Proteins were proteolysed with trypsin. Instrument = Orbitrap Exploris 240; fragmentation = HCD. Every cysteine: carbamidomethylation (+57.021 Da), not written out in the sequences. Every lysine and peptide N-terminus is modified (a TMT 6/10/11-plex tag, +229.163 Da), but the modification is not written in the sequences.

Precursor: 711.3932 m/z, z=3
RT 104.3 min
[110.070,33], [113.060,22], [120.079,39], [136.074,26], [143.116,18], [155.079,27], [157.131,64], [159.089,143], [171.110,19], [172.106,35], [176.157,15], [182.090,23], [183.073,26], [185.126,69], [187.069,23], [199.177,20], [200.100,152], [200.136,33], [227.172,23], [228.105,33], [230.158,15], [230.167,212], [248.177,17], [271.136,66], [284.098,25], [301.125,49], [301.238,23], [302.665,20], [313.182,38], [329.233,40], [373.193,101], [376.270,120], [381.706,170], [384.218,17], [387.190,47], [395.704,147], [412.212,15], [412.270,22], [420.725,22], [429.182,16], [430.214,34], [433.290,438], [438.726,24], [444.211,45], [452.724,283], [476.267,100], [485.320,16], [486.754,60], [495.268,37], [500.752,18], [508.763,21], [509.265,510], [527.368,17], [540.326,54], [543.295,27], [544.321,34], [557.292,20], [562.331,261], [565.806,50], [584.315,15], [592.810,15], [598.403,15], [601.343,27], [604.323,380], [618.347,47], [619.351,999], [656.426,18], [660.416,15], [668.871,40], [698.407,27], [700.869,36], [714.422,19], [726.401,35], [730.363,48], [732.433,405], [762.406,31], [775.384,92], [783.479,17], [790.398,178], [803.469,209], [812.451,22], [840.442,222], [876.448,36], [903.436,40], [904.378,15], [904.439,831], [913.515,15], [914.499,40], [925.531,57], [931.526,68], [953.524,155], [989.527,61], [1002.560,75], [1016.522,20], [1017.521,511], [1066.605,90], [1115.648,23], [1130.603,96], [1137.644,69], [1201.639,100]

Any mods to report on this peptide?
Yes. What should be reported: oxidation on M2.

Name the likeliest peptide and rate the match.
VM[Oxidation]QWNILAQALGEGK, near certain

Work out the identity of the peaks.
internal LG-CO	143.116
internal LA-CO	157.131
imm W	159.089
internal LG	171.110
internal AQ-CO	172.106
internal LA	185.126
internal GE	187.069
internal IL-CO	199.177
internal AQ	200.100
internal IL	227.172
intact tag	230.167
internal AQA	271.136
internal WN	301.125
a1	301.238
internal LAQ	313.182
b1	329.233
y1	376.270
internal LAQA	384.218
b2-CH4SO	412.270
internal QWN	429.182
y2	433.290
b2	476.267
b3-CH4SO	540.326
y3-H2O	544.321
y3	562.331
y4-H2O	601.343
b3	604.323
y4	619.351
y5-H2O	714.422
b4-CH4SO	726.401
y5	732.433
a4	762.406
b4	790.398
y6	803.469
b5-CH4SO	840.442
a5	876.448
b5	904.439
y7-H2O	913.515
y7-NH3	914.499
y7	931.526
b6-CH4SO	953.524
a6	989.527
y8	1002.560
b6	1017.521
b7-CH4SO	1066.605
y9	1115.648
b7	1130.603
b8-CH4SO	1137.644
b8	1201.639

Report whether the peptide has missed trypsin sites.
No, none.

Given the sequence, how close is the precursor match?
Against the calculated m/z of 711.4028, the error is -13.5 ppm.

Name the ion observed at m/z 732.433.
m/z 732.433, ion y5, the last 5 residues (LGEGK), charge 1+.